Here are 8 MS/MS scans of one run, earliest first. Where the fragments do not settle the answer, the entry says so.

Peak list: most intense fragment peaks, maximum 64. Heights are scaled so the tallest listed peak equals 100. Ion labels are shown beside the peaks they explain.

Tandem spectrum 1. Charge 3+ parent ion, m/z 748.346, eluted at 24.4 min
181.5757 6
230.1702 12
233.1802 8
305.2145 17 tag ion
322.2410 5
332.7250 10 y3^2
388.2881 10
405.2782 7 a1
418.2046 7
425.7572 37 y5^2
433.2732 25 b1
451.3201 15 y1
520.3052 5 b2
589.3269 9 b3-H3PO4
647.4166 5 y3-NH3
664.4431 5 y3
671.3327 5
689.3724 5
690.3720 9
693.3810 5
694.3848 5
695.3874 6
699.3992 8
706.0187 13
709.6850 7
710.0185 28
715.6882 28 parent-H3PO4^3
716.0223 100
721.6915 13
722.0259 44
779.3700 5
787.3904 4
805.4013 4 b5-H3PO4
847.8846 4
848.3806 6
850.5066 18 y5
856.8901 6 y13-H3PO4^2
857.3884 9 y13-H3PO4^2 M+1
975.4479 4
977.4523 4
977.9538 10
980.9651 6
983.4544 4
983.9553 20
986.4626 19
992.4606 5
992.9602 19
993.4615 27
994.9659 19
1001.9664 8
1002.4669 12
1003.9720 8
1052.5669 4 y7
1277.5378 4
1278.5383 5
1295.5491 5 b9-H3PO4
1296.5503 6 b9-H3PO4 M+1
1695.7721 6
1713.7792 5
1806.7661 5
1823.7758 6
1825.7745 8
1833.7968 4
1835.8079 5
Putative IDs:
1. (tmtpro)-QSS(ph)SEQC(cam)SDGEGRK(tmtpro): 70%
2. (tmtpro)-QSSS(ph)EQC(cam)SDGEGRK(tmtpro): 25%
Same sequence; the site is what is uncertain.
Protein match: Isoform 2 of TBC1 domain family member 4 (Tbc1d4, Q8BYJ6-2)
Location: 678-691
Precursor neutral mass: 2242.016 Da

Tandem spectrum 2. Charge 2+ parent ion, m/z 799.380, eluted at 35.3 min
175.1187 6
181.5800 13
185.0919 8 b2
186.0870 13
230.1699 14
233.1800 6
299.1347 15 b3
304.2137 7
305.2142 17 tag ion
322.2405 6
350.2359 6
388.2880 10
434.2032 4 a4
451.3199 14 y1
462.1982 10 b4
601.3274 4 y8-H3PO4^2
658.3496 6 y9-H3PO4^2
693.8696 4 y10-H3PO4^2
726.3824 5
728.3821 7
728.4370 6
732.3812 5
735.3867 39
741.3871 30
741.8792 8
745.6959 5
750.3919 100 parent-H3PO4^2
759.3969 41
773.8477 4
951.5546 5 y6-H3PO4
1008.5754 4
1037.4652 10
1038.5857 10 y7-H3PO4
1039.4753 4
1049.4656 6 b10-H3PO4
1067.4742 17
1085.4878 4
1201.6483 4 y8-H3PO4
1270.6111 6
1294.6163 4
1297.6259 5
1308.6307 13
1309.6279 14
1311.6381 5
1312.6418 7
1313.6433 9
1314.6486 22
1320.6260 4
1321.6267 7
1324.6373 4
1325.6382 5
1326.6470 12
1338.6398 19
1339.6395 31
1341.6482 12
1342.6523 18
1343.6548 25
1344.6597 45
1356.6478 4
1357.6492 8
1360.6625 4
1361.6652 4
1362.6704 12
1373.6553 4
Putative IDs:
1. (ac)-AANYSSTSS(ph)RK(tmtpro): 45%
2. (ac)-AANYSSTS(ph)SRK(tmtpro): 20%
3. (ac)-AANYSS(ph)TSSRK(tmtpro): 15%
4. (ac)-AANYSST(ph)SSRK(tmtpro): 10%
Same sequence; the site is what is uncertain.
Protein match: Transmembrane protein 43 (Tmem43, Q9DBS1)
Location: 2-12
Precursor neutral mass: 1596.745 Da

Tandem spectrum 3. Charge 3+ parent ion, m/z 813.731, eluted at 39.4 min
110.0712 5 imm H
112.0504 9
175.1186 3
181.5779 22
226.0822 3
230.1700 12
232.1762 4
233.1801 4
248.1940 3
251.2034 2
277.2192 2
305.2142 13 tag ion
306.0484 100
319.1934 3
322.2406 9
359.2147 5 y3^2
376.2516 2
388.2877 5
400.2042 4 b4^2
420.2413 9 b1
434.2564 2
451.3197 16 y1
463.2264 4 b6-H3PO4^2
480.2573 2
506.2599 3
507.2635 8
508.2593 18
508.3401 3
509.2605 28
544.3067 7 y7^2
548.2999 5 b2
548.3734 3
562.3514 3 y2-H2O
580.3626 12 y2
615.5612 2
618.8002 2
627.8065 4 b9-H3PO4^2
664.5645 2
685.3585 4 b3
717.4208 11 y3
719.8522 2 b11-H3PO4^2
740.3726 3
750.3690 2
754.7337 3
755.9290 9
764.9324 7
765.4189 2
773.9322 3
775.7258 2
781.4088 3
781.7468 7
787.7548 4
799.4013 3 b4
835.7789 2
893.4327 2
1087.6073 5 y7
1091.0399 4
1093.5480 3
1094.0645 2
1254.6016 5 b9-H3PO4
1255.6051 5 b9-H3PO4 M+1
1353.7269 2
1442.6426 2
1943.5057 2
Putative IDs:
1. (tmtpro)-DQHNGS(ph)LTDPSSVHEK(tmtpro): 95%
Calculated monoisotopic mass: 2438.1724 Da
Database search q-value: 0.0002
Protein match: Vacuole membrane protein 1 (Vmp1, Q99KU0)
Location: 18-33
Precursor neutral mass: 2438.171 Da

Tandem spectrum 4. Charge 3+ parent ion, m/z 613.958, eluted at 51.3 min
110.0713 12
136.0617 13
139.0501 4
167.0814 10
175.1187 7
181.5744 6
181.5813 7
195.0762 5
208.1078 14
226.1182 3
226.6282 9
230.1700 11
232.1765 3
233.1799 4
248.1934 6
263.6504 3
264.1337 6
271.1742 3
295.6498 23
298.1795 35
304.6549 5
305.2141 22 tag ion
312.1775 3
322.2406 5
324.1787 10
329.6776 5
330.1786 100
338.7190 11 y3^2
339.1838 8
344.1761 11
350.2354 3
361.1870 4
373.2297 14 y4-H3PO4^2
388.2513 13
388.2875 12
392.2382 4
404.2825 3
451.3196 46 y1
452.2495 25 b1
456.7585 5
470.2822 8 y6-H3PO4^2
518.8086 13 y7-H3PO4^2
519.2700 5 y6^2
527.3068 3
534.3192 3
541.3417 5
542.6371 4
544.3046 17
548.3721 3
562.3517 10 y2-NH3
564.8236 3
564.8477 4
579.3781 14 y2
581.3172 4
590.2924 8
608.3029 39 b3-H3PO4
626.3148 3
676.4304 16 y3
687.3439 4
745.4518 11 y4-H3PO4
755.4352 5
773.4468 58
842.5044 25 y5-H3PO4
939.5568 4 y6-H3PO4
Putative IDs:
1. (tmtpro)-M(ox)SS(ph)PPPS(ph)PQK(tmtpro): 75%
2. (tmtpro)-M(ox)S(ph)SPPPS(ph)PQK(tmtpro): 20%
Same sequence; the site is what is uncertain.
Protein match: Fibronectin type-III domain-containing protein 3A (Fndc3a, Q8BX90)
Location: 201-210
Precursor neutral mass: 1838.852 Da

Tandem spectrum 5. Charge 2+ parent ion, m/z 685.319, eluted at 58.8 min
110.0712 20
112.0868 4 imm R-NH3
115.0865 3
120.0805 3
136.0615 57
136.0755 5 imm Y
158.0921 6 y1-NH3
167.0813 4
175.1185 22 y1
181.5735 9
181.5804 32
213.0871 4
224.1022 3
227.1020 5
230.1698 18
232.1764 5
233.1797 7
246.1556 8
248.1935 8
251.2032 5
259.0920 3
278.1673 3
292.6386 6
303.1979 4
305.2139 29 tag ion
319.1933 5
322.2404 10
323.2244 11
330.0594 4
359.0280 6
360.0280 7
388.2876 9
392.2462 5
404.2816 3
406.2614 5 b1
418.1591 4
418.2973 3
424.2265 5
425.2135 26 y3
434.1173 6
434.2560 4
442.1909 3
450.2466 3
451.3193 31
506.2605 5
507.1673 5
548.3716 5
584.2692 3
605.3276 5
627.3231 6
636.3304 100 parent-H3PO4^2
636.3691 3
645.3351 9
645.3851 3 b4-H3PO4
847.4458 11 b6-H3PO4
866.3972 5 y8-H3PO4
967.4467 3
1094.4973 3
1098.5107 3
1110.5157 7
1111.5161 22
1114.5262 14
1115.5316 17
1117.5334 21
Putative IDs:
1. (tmtpro)-TGS(ph)LSDYSR: 55%
2. (tmtpro)-TGSLS(ph)DYSR: 40%
Same sequence; the site is what is uncertain.
Protein match: Krueppel-like factor 13 (Klf13, Q9JJZ6)
Location: 267-275
Precursor neutral mass: 1368.623 Da

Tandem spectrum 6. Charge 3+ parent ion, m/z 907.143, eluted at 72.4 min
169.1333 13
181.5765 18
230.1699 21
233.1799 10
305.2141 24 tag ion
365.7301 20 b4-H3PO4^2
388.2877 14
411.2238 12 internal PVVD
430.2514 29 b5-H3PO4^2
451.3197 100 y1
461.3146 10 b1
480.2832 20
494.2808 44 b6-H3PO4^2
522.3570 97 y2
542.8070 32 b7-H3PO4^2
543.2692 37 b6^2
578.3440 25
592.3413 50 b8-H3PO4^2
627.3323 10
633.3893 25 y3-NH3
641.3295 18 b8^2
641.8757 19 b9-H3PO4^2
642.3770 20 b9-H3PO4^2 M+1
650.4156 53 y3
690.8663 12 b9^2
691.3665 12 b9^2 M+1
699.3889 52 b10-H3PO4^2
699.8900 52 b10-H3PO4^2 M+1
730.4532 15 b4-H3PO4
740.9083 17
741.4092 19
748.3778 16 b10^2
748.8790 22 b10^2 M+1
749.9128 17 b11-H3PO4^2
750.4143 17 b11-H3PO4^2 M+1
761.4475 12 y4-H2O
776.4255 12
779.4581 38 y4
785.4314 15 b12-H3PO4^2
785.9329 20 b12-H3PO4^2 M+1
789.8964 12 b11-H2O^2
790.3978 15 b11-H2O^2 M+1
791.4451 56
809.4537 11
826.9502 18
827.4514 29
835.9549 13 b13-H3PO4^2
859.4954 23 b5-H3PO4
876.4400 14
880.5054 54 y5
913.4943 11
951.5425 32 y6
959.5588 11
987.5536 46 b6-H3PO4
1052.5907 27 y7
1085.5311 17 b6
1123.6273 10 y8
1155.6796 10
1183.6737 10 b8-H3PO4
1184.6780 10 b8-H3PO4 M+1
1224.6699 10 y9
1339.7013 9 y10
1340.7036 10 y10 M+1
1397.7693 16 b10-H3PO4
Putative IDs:
1. (tmtpro)-RSLS(ph)EQPVVDTATATEQAK(tmtpro): 75%
2. (tmtpro)-RS(ph)LSEQPVVDTATATEQAK(tmtpro): 25%
Same sequence; the site is what is uncertain.
Protein match: Negative elongation factor E (Nelfe, P19426)
Location: 48-66
Precursor neutral mass: 2718.407 Da

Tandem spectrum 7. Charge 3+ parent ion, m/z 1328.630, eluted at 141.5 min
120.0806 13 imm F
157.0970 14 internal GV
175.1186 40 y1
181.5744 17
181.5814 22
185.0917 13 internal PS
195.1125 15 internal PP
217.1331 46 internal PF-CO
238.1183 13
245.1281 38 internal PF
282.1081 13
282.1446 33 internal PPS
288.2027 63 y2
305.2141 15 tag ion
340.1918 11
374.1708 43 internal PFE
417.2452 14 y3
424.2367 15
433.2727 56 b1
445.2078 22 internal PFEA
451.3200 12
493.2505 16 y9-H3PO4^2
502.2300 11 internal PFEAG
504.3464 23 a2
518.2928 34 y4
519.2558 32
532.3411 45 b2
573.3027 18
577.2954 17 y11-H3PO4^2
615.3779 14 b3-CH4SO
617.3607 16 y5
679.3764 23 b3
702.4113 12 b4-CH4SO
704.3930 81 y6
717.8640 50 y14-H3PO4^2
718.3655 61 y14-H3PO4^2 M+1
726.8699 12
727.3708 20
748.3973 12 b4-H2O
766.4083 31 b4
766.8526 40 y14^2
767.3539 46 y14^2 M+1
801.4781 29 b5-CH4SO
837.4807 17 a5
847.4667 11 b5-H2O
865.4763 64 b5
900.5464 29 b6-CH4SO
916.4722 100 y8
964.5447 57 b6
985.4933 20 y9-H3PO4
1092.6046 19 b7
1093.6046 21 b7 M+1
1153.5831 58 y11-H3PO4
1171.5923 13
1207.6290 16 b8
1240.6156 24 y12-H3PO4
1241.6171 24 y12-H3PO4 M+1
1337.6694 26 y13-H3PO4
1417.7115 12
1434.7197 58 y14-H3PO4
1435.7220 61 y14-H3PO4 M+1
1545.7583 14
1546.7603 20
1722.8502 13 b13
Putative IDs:
1. (tmtpro)-QVM(ox)SVVQDEESGLPFEAGVEPPSPAS(ph)PDSVTELR: 98%
Calculated monoisotopic mass: 3982.8720 Da
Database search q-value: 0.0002
Protein match: Protein Niban 2 (Niban2, Q8R1F1)
Location: 625-658
Precursor neutral mass: 3982.868 Da

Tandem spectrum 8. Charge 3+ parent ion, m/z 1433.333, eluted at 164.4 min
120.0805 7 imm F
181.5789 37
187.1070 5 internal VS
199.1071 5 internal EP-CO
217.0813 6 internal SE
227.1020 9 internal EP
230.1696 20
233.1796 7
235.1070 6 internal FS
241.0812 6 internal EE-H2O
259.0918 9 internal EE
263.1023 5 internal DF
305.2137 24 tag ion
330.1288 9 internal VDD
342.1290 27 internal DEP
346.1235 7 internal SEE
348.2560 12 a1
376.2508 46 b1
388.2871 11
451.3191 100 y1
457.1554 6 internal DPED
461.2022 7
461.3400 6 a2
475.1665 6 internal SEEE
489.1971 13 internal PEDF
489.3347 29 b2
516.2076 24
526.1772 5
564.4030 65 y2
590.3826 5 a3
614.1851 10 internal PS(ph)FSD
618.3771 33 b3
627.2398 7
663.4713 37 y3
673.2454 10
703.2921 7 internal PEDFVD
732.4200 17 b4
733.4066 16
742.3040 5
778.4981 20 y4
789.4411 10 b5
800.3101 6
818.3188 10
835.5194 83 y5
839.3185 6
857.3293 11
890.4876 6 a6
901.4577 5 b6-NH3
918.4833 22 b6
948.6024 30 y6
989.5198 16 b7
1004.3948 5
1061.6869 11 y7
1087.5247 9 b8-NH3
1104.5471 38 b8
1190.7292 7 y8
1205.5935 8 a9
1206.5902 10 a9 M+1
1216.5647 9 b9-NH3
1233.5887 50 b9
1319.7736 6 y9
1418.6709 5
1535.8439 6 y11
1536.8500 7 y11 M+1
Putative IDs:
1. (tmtpro)-ALENGEADEPS(ph)FSDPEDFVDDVSEEELLGDVLK(tmtpro): 55%
2. (tmtpro)-ALENGEADEPSFS(ph)DPEDFVDDVSEEELLGDVLK(tmtpro): 40%
Same sequence; the site is what is uncertain.
Protein match: Eukaryotic translation initiation factor 3 subunit B (Eif3b, Q8JZQ9)
Location: 131-163
Precursor neutral mass: 4296.977 Da

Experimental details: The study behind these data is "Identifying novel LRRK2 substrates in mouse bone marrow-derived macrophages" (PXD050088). Sample origin: Mus musculus. Sample details: material: bone marrow-derived macrophages. Proteolytic enzyme: trypsin. Instrument: Orbitrap Eclipse, HCD.